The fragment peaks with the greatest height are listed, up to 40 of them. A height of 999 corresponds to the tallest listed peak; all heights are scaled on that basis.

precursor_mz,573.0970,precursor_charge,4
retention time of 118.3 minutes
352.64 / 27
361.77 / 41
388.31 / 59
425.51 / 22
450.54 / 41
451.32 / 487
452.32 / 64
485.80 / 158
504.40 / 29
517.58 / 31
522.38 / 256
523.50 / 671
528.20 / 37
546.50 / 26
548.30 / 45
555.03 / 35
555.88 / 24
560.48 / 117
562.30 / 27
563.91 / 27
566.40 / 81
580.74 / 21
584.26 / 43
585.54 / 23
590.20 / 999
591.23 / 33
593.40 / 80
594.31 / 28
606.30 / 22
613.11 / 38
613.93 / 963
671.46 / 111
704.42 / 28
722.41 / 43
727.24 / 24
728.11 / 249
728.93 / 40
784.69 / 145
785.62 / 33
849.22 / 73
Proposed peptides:
1) [+304.2071]-LK[+304.2071]DGSTMLIEAAK[+304.2071]	firm, 99%
Modifications: a TMTpro tag on the N-terminus, a TMTpro tag on K2 and a TMTpro tag on K13
Formula: C83[13C]21H180N18[15N]6O29S
Calculated monoisotopic mass: 2288.3595 Da
Error: -0.3 ppm
Intensity explained: 30%
Bonds covered: 6 of 12
Precursor neutral mass: 2288.359 Da
Order not shown by the fragments: L1-M7
Explained peaks: y1 = 451.32, y2 = 522.38, b8++ = 728.11, b9++ = 784.69, b7++ = 671.46, y3 = 593.40, b10++ = 849.22, y1 M+1 = 452.32, y4 = 722.41, y2-H2O = 504.40, y4-H2O = 704.42, y3 M+1 = 594.31

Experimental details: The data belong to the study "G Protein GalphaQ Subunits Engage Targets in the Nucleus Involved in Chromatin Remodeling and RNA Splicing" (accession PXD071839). Sample origin: Homo sapiens. Conditions of this sample: strain: HEK293A; material: cells; extract: streptavidin pulldown of biotinylated proteins; multiplexed conditions: Galphaq(Q209L)-TurboID, Galphaq(wild type)-TurboID, TurboID-CaaX control. The peptides come from proteins digested with trypsin. The mass spectrometer used was Orbitrap Fusion, with CID as the fragmentation method. Low-resolution MS/MS; allow 0.5 m/z on fragment masses.